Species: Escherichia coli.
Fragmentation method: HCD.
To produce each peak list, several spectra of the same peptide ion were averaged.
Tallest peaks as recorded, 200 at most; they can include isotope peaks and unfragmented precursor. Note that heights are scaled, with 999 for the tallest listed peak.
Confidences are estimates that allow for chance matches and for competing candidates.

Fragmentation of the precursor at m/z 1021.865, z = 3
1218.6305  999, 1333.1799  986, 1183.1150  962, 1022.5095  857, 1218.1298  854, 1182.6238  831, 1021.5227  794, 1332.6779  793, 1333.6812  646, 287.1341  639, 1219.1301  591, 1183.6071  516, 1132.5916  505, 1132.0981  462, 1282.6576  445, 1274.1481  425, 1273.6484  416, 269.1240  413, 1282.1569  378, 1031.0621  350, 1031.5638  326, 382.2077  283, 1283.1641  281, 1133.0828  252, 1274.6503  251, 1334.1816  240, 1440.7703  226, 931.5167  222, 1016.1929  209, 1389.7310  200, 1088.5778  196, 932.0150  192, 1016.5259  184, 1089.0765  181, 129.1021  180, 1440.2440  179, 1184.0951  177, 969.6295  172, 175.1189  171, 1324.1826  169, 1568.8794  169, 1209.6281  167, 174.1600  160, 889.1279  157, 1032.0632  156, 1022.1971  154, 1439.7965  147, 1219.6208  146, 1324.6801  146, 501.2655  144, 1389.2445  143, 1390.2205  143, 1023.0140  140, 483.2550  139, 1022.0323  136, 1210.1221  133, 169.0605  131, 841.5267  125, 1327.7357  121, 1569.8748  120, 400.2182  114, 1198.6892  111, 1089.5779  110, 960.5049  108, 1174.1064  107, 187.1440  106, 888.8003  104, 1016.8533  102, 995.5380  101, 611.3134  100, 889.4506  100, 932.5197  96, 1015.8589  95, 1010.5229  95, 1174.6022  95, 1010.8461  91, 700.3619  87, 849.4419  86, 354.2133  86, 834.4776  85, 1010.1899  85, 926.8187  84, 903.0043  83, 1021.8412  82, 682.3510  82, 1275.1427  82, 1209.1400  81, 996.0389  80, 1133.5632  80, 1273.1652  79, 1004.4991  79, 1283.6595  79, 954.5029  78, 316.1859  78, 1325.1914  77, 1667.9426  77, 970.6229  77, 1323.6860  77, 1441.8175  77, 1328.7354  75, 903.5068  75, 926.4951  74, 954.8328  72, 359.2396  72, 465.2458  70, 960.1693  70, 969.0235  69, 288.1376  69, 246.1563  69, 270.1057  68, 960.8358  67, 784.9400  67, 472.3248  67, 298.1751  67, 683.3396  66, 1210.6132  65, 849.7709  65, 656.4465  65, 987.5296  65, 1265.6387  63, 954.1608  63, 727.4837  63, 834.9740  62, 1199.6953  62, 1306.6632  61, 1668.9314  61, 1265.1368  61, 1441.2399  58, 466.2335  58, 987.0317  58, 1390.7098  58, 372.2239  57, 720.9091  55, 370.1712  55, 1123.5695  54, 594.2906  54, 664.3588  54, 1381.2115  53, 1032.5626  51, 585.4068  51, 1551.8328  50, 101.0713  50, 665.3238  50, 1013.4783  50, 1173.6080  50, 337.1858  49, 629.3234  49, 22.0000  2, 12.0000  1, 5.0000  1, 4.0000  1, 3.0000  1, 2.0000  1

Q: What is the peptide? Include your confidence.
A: GQTLTQATSDAQGHVQLENDKNAALLLAR
Estimated confidence: confident, 99%

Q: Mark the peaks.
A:
101.07,Imm-Q
169.06,b2-NH3
175.12,y1
246.16,y2
269.12,b3-H2O
270.11,b3-NH3
287.13,b3
288.14,b3 iso1
298.18,int(TLT-H2O)
316.19,int(TLT)
359.24,y3
372.22,a4
382.21,b4-H2O
400.22,b4
472.32,y4
483.26,b5-H2O
501.27,b5
585.41,y5
611.31,b6-H2O
629.32,b6
656.45,y6
664.36,y12 2+
682.35,b7-H2O
683.34,b7-NH3
700.36,b7
720.91,y13 2+
727.48,y7
784.94,y14 2+
834.48,y15 2+
834.97,y15 2+ iso1
841.53,y8
903.00,y16 2+
903.51,y16 2+ iso1
926.50,y26 3+
926.82,y26 3+ iso1
931.52,y17 2+
932.02,y17 2+ iso1
932.52,y17 2+ iso2
960.17,y27 3+
960.50,y27 3+ iso1
960.84,y27 3+ iso2
969.63,y9
970.62,y9 iso1
987.03,y18-NH3 2+
987.53,y18-NH3 2+ iso1
995.54,y18 2+
996.04,y18 2+ iso1
1015.86,parent-H2O 3+
1016.19,parent-NH3 3+
1016.53,parent-NH3 3+ iso1
1016.85,parent-NH3 3+ iso2
1031.06,y19 2+
1031.56,y19 2+ iso1
1032.06,y19 2+ iso2
1032.56,y19 2+ iso3
1088.58,y20 2+
1089.08,y20 2+ iso1
1089.58,y20 2+ iso2
1123.57,y21-NH3 2+
1132.10,y21 2+
1132.59,y21 2+ iso1
1133.08,y21 2+ iso2
1173.61,y22-H2O 2+
1174.11,y22-NH3 2+
1174.60,y22-NH3 2+ iso1
1182.62,y22 2+
1183.12,y22 2+ iso1
1183.61,y22 2+ iso2
1184.10,y22 2+ iso3
1198.69,y11
1199.70,y11 iso1
1209.14,y23-H2O 2+
1209.63,y23-NH3 2+
1210.12,y23-NH3 2+ iso1
1210.61,y23-NH3 2+ iso2
1218.13,y23 2+
1218.63,y23 2+ iso1
1219.13,y23 2+ iso2
1219.62,y23 2+ iso3
1273.17,y24-H2O 2+
1273.65,y24-NH3 2+
1274.15,y24-NH3 2+ iso1
1274.65,y24-NH3 2+ iso2
1275.14,y24-NH3 2+ iso3
1282.16,y24 2+
1282.66,y24 2+ iso1
1283.16,y24 2+ iso2
1283.66,y24 2+ iso3
1323.69,y25-H2O 2+
1324.18,y25-NH3 2+
1324.68,y25-NH3 2+ iso1
1325.19,y25-NH3 2+ iso2
1327.74,y12
1328.74,y12 iso1
1332.68,y25 2+
1333.18,y25 2+ iso1
1333.68,y25 2+ iso2
1334.18,y25 2+ iso3
1389.24,y26 2+
1389.73,y26 2+ iso1
1390.22,y26 2+ iso2
1390.71,y26 2+ iso3
1551.83,y14-NH3
1568.88,y14
1569.87,y14 iso1
1667.94,y15
1668.93,y15 iso1